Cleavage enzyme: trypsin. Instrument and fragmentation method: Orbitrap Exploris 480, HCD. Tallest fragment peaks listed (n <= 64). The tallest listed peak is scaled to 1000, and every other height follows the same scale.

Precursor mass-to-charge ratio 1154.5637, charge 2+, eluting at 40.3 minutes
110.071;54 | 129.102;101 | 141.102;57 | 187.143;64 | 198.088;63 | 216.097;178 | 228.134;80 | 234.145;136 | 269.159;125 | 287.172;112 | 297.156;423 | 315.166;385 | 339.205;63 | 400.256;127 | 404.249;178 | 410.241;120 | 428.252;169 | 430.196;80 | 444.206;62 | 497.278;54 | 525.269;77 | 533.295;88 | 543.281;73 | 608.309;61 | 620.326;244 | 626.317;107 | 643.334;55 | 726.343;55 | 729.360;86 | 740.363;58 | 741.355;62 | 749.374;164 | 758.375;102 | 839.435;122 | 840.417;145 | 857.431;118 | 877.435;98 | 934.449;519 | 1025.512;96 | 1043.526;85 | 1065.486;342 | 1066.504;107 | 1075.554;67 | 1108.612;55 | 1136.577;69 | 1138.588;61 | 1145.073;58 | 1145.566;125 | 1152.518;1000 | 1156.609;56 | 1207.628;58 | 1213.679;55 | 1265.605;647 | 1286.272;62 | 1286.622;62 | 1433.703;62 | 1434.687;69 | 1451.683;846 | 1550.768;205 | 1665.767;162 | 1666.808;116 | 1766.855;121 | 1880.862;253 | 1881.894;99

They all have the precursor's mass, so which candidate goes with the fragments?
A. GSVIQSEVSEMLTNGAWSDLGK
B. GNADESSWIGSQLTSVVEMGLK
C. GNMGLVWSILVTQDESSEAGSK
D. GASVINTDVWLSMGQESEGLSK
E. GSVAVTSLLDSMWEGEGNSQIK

D, sequence GASVINTDVWLSMGQESEGLSK. Matches (b and y ions) = 0 for A, 0 for B, 3 for C, 24 for D and 1 for E.

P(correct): 99%
Explained peaks: 129.102 [y1-H2O], 198.088 [b3-H2O], 216.097 [b3], 228.134 [int. IN], 234.145 [y2], 287.172 [a4], 297.156 [b4-H2O], 315.166 [b4], 400.256 [a5], 404.249 [y4], 410.241 [b5-H2O], 428.252 [b5], 430.196 [int. NTDV], 444.206 [int. INTD], 525.269 [b6-NH3], 533.295 [y5], 620.326 [y6], 626.317 [b7-NH3], 643.334 [b7], 726.343 [y13(2+)], 740.363 [b8-H2O], 741.355 [b8-NH3], 749.374 [y7], 758.375 [b8], 839.435 [b9-H2O], 840.417 [b9-NH3], 857.431 [b9], 877.435 [y8], 934.449 [y9], 1025.512 [b10-H2O], 1043.526 [b10], 1065.486 [y10], 1138.588 [b11-H2O], 1145.566 [parent-H2O(2+)], 1152.518 [y11], 1156.609 [b11], 1265.605 [y12], 1451.683 [y13], 1550.768 [y14], 1665.767 [y15], 1766.855 [y16], 1880.862 [y17]